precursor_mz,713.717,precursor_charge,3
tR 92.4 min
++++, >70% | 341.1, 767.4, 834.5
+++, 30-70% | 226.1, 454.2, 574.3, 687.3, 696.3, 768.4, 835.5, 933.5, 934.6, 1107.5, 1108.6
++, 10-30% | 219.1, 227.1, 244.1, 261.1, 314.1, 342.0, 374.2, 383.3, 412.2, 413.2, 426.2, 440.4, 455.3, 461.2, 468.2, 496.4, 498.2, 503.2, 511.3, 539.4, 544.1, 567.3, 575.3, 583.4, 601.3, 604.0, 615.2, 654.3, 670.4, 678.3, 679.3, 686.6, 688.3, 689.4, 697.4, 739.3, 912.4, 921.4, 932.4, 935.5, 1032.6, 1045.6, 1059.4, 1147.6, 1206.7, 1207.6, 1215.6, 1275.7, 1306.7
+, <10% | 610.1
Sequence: PQDILEAPGADVVFLAELNK
Match confidence: near certain, 99%
Runners-up: none
Molecular formula: C97H155N23O31; Cleavages seen: 17 of 19; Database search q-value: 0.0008; Species: Homo sapiens; Neutral mass: 2138.129 Da; Specificity: one end was not made by the enzyme
Interpreted peaks:
226.1 → b2
244.1 → y2-NH3
261.1 → y2
341.1 → b3
374.2 → y3
426.2 → a4
454.2 → b4
455.3 → b4 13C
503.2 → y4
567.3 → b5
574.3 → y5
575.3 → y5 13C
604.0 → b12(2+)
610.1 → y11(2+)
687.3 → y6
688.3 → y6 13C
696.3 → b6
697.4 → b6 13C
739.3 → a7
767.4 → b7
768.4 → b7 13C
834.5 → y7
835.5 → y7 13C
921.4 → b9
933.5 → y8
934.6 → y8 13C
1032.6 → y9
1107.5 → b11
1108.6 → b11 13C
1147.6 → y10
1206.7 → b12
1207.6 → b12 13C
1275.7 → y12

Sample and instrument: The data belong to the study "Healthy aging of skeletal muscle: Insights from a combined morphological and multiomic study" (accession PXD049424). Sample from Homo sapiens. Sample details: material: skeletal muscle biopsy; clinical group: healthy (no neuromuscular disorder); extract: whole tissue protein lysate, tryptic digest. The digest was prepared with trypsin. Instrument: Orbitrap Fusion Lumos (fragmentation by HCD). Fragments were measured at unit resolution, so match them within 0.5 m/z.